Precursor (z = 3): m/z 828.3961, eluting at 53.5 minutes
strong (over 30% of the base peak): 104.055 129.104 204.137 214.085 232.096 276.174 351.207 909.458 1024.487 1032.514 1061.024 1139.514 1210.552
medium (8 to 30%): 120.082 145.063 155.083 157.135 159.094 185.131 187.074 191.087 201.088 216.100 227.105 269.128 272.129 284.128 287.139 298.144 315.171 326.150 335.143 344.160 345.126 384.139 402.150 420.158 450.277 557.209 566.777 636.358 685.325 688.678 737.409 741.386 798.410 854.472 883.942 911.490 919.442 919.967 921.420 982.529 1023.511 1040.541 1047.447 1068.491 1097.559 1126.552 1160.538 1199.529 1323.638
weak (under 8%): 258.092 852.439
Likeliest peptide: SGSMGPEASDKLLADN[+0.9840]GDTWVFKG - firm
Mods: deamidation on N16 | Chemical formula: C107H163N27O39S | Mass error: +13.8 ppm | Cleavages seen: 17 of 23 | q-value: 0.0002 | Measured neutral mass: 2482.166 Da | Residues whose order the peaks leave open: S1-G2, P6-A8, S9-K11, K23-G24
Fragment annotation: 104.055 imm(M), 120.082 imm(F), 145.063 b2, 155.083 internal-GP, 157.135 internal-LA-CO, 159.094 imm(W), 185.131 internal-LA, 187.074 internal-AD, 201.088 internal-EA, 204.137 y2, 214.085 b3-H2O, 227.105 internal-PE, 232.096 b3, 276.174 internal-FK, 284.128 internal-GPE, 298.144 internal-PEA, 345.126 b4-H2O, 351.207 y3, 402.150 b5-H2O, 420.158 b5, 450.277 y4, 636.358 y5, 737.409 y6, 852.439 y7, 883.942 y16 2+, 909.458 y8, 1023.511 y19-H2O 2+, 1024.487 y9, 1032.514 y19 2+, 1047.447 b11, 1061.024 y20 2+, 1126.552 y21 2+, 1139.514 y10, 1160.538 b12, 1210.552 y11, 1323.638 y12

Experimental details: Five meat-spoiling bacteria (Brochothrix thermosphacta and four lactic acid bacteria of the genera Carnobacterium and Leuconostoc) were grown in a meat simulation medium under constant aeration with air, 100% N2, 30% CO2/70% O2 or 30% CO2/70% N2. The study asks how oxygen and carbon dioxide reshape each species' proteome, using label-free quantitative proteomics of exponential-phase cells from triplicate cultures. Proteolysis was carried out with trypsin. Measured on Q Exactive HF-X (HCD).